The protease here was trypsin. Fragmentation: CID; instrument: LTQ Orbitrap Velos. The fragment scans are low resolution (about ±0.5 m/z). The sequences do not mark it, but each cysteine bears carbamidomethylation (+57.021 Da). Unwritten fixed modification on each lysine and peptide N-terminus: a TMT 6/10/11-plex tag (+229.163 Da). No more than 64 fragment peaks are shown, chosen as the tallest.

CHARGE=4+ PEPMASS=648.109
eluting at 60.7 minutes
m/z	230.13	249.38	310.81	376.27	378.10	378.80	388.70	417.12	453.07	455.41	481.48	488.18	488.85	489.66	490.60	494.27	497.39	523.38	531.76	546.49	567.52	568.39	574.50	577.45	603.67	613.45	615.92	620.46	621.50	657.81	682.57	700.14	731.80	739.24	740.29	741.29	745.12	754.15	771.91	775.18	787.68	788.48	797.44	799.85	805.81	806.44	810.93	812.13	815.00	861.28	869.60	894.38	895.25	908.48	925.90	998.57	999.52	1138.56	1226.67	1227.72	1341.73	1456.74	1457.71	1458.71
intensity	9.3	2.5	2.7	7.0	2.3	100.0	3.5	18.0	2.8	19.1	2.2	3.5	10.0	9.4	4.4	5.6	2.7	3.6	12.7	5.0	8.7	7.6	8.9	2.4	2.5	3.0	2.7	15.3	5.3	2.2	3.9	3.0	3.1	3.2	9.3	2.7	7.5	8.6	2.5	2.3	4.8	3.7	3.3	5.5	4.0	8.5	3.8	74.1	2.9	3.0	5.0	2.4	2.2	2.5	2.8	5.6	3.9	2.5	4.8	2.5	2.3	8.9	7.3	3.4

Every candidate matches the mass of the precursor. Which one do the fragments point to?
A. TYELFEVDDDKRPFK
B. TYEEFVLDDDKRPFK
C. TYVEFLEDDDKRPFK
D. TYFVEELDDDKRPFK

D. Matched b and y ions per candidate: 17 for A, 20 for B, 21 for C and 23 for D.

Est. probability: 99%
Marked peaks: 310.81 (y3++), 376.27 (y1), 455.41 (y7+++), 494.27 (b2), 523.38 (y2), 531.76 (y9+++), 567.52 (y5++), 574.50 (y10+++), 613.45 (a3), 620.46 (y3), 621.50 (y3 isotope), 682.57 (y7++), 740.29 (y8++ or b4), 754.15 (y14+++), 861.28 (y10++), 869.60 (b5), 998.57 (b6), 999.52 (b6 isotope), 1226.67 (b8), 1227.72 (b8 isotope), 1341.73 (b9), 1456.74 (b10), 1457.71 (b10 isotope)